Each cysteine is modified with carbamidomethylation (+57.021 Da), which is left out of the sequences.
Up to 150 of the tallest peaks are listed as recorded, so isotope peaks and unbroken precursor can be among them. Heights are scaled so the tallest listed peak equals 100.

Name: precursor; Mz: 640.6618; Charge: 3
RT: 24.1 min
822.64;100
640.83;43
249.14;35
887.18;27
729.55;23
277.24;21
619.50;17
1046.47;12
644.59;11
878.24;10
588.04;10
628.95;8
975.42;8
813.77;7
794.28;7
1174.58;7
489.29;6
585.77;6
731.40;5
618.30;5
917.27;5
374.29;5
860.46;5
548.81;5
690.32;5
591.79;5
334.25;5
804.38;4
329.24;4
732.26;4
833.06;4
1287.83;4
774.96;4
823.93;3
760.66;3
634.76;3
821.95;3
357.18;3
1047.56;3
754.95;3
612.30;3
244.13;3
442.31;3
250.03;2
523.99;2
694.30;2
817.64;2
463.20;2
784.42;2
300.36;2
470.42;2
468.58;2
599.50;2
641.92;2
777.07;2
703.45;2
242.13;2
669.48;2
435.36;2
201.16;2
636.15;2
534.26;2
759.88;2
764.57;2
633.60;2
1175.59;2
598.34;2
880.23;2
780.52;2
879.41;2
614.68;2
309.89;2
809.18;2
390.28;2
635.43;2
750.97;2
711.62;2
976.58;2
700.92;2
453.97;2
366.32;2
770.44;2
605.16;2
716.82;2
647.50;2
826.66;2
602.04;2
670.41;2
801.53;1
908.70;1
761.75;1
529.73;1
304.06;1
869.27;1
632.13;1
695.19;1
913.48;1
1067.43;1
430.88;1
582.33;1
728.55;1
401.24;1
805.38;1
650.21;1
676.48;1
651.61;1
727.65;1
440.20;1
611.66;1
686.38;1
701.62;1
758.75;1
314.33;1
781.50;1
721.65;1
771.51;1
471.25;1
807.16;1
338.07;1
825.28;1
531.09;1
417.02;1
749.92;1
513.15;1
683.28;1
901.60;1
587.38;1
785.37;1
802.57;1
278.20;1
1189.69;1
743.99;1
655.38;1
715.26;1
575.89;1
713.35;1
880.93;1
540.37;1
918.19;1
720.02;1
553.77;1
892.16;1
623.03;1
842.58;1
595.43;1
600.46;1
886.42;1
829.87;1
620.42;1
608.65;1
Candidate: FEGEGLLKADELEDAKR
P(correct): 0.99
Runners-up: none
Mods: none
Calculated mass: 1918.9636 Da
Mass error: -0.0 ppm
Explained intensity: 49%
Source protein: Myosin-4 (unc-54, P02566)
Location: 1384-1400
Protein's organism: Caenorhabditis elegans
Fragment assignments:
y3+: 374.29
y4+: 489.29
y5+: 618.30
y6+: 731.40
y7+: 860.46
y8+: 975.42
y9+: 1046.47
y10+: 1174.58
y10++: 588.04
y11+: 1287.83
y11++: 644.59
y13++: 729.55
y15++: 822.64
y16++: 887.18
b2+: 277.24
b3+: 334.25
b4+: 463.20
y16-H2O++: 878.24
a2+: 249.14
y8+ 13C: 976.58
y9+ 13C: 1047.56
y10+ 13C: 1175.59

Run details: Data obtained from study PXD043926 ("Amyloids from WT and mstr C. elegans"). The analysed material came from Caenorhabditis elegans. Young adult worms homogenized in NP-40 lysis buffer, Benzonase-treated; insoluble pellet washed, amyloids recovered in water washes and salted out with 200 mM NaCl; trypsin and chymotrypsin digestion; Orbitrap Fusion Lumos LC-MS/MS. Sample conditions: strain: N2; genotype: wild type; material: whole worms; time: young adult; extract: amyloid enrichment (water-recovered, NaCl-precipitated insoluble fraction). Peptides were produced with trypsin as the protease. For these measurements the instrument was Orbitrap Fusion Lumos and fragmentation was done by HCD. Low-resolution MS/MS; allow 0.5 m/z on fragment masses.